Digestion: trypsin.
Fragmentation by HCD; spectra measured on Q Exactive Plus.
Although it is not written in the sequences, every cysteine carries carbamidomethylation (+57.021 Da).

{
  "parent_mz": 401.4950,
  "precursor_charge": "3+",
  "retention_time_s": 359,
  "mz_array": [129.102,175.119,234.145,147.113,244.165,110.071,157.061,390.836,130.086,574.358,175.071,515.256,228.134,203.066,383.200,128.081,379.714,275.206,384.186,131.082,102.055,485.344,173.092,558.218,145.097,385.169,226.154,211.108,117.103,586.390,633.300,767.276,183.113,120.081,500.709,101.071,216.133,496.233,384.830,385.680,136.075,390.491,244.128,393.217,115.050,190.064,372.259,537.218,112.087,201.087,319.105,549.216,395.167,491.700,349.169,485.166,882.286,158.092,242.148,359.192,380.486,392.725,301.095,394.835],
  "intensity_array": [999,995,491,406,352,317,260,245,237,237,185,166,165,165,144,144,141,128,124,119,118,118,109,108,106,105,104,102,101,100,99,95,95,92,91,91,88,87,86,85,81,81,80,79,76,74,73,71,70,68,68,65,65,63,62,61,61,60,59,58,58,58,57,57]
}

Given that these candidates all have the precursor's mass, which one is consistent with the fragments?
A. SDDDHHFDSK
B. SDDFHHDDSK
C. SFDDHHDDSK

A, peptide SDDDHHFDSK.

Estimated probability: 99%
What each peak is: 147.113 (y1+), 234.145 (y2+), 349.169 (y3+), 496.233 (y4+), 633.300 (y5+), 385.680 (y6++), 500.709 (y8++), 558.218 (y9++), 203.066 (b2+), 485.166 (b8++), 129.102 (y1-H2O+), 130.086 (y1-NH3+), 216.133 (y2-H2O+), 491.700 (y8-H2O++), 549.216 (y9-H2O++), 175.071 (a2+), 537.218 (DHHF internal), 110.071 (immonium H), 120.081 (immonium F)